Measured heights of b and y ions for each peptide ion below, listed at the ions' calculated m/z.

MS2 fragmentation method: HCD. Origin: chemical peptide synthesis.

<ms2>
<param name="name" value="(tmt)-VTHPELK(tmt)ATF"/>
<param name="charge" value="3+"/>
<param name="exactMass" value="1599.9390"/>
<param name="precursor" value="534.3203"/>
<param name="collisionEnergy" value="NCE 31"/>
<mz_values>166.086 267.134 284.176 329.239 332.703 397.224 430.286 453.766 517.808 567.345 586.337 632.395 667.913 695.429 793.441 808.513 937.556 1034.608</mz_values>
<intensity_values>3 3 8 8 1 31 35 8 52 100 1 5 2 21 1 30 12 17</intensity_values>
<label>"y1" "y2" "b3++" "b1" "b4++" "b5++" "b2" "b6++" "y7++" "b3" "y8++" "b7++" "b8++" "y4" "b5" "y5" "y6" "y7"</label>
</ms2>

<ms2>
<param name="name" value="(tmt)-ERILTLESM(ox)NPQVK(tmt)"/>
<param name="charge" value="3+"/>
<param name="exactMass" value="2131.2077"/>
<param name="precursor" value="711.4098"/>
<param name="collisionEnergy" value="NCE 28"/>
<mz_values>350.731 376.276 407.753 475.344 478.311 542.832 586.348 603.403 659.866 700.456 716.887 765.413 814.498 829.443 878.977 1084.656 1171.688 1432.767</mz_values>
<intensity_values>87 63 10 57 7 27 30 20 30 100 70 7 13 10 7 7 3 3</intensity_values>
<label>"y4++" "y1" "y5++" "y2" "b6++" "b7++" "b8++" "y3" "b9++" "y4" "b10++" "b11++" "y5" "b12++" "b13++" "b7" "b8" "b10"</label>
</ms2>

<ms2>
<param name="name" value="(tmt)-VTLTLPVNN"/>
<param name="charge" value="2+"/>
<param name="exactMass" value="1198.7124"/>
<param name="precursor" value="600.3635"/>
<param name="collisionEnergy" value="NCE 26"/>
<mz_values>133.061 247.104 443.225 644.418 757.502 953.623 1067.666</mz_values>
<intensity_values>8 25 36 30 100 40 5</intensity_values>
<label>"y1" "y2" "y4" "b4" "b5" "b7" "b8"</label>
</ms2>

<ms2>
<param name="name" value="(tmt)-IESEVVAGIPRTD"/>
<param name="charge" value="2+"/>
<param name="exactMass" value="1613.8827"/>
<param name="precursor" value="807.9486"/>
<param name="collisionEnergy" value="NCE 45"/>
<mz_values>134.045 235.092 343.254 391.194 472.297 488.246 559.329 601.330 658.352 688.371 690.906 729.389 741.430 787.440 828.457 886.508 927.526 957.545 1014.567 1056.568 1127.651 1143.600 1224.704 1272.643</mz_values>
<intensity_values>2 7 54 5 48 52 25 6 12 100 1 12 2 78 8 30 12 16 18 3 1 9 1 6</intensity_values>
<label>"y1" "y2" "b1" "y3" "b2" "y4" "b3" "y5" "y6" "b4" "b11++" "y7" "b12++" "b5" "y8" "b6" "y9" "b7" "b8" "y10" "b9" "y11" "b10" "y12"</label>
</ms2>

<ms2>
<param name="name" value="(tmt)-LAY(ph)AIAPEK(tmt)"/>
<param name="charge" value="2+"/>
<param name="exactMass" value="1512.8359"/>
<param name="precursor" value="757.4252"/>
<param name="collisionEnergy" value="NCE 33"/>
<mz_values>343.254 376.276 414.291 505.318 602.371 657.321 673.408 728.358 786.492 841.442 857.529 912.479 1100.559 1138.575 1171.596</mz_values>
<intensity_values>48 34 24 5 100 19 44 26 13 36 9 42 6 5 15</intensity_values>
<label>"b1" "y1" "b2" "y2" "y3" "b3" "y4" "b4" "y5" "b5" "y6" "b6" "y7" "b8" "y8"</label>
</ms2>

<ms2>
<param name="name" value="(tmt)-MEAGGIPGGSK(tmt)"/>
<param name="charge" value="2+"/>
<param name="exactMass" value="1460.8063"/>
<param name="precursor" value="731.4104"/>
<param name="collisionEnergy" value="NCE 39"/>
<mz_values>337.705 361.211 376.276 463.308 490.253 520.329 561.290 577.351 618.312 674.403 675.333 787.488 788.417 844.509 901.530 942.492 972.568 1101.610</mz_values>
<intensity_values>1 17 11 4 26 5 10 6 11 100 48 3 32 2 7 1 5 3</intensity_values>
<label>"y5++" "b1" "y1" "y2" "b2" "y3" "b3" "y4" "b4" "y5" "b5" "y6" "b6" "y7" "y8" "b8" "y9" "y10"</label>
</ms2>

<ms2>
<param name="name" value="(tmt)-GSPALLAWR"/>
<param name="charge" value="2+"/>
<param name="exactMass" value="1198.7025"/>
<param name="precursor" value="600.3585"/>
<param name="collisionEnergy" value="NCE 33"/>
<mz_values>175.119 287.192 361.198 374.224 432.235 542.314 545.319 655.398 768.482 826.493 839.519 913.525 1025.598</mz_values>
<intensity_values>85 21 7 49 8 28 6 89 55 48 100 13 20</intensity_values>
<label>"y1" "b1" "y2" "b2" "y3" "b4" "y4" "b5" "b6" "y7" "b7" "y8" "b8"</label>
</ms2>

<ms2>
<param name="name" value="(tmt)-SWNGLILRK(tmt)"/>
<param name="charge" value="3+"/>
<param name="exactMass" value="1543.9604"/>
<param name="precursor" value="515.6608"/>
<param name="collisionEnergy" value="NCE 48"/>
<mz_values>317.202 376.276 379.776 503.282 521.850 532.377 614.890 617.324 674.346 787.430 900.514 1042.693</mz_values>
<intensity_values>72 100 3 25 3 3 6 38 100 31 6 3</intensity_values>
<label>"b1" "y1" "y4++" "b2" "y7++" "y2" "y8++" "b3" "b4" "b5" "b6" "y7"</label>
</ms2>

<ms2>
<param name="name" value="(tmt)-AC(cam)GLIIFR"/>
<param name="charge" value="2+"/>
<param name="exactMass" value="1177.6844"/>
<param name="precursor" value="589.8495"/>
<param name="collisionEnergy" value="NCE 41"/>
<mz_values>175.119 301.207 322.187 435.271 461.238 518.259 548.355 631.344 661.440 718.461 744.428 857.512 878.492</mz_values>
<intensity_values>61 14 9 7 9 41 5 100 3 11 68 16 16</intensity_values>
<label>"y1" "b1" "y2" "y3" "b2" "b3" "y4" "b4" "y5" "y6" "b5" "b6" "y7"</label>
</ms2>

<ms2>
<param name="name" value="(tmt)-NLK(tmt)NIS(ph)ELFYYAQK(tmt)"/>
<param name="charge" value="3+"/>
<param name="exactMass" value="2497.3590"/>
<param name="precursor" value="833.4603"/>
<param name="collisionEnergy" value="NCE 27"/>
<mz_values>376.276 407.781 464.803 504.334 521.345 575.371 669.365 725.907 738.435 799.441 880.973 901.498 962.505 998.023 1048.567 1062.053 1161.651 1290.693</mz_values>
<intensity_values>42 15 23 51 43 81 15 97 77 100 61 54 40 26 47 14 10 11</intensity_values>
<label>"y1" "b3++" "b4++" "y2" "b5++" "y3" "b7++" "b8++" "y4" "b9++" "b10++" "y5" "b11++" "b12++" "y6" "b13++" "y7" "y8"</label>
</ms2>

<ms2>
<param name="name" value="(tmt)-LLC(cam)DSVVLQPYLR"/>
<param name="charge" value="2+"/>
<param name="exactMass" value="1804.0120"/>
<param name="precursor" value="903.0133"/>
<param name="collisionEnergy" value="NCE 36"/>
<mz_values>175.119 288.203 343.254 456.338 548.319 616.369 676.378 731.396 789.462 818.428 888.530 917.496 987.599 1016.565 1074.631 1129.649 1189.658 1257.707 1349.688 1462.772</mz_values>
<intensity_values>51 6 100 46 43 17 14 63 17 37 23 63 11 66 89 34 20 29 46 54</intensity_values>
<label>"y1" "y2" "b1" "b2" "y4" "b3" "y5" "b4" "y6" "b5" "y7" "b6" "y8" "b7" "y9" "b8" "y10" "b9" "y11" "y12"</label>
</ms2>

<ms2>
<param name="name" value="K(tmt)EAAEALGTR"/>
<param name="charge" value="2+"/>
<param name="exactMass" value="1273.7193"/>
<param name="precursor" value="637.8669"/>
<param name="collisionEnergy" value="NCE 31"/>
<mz_values>175.119 276.167 333.188 379.716 415.234 446.272 471.777 487.308 500.287 517.309 558.345 629.382 646.352</mz_values>
<intensity_values>100 9 14 22 21 8 10 53 8 86 25 63 7</intensity_values>
<label>"y1" "y2" "y3" "b5++" "b6++" "y4" "b7++" "b2" "b8++" "y5" "b3" "b4" "y6"</label>
</ms2>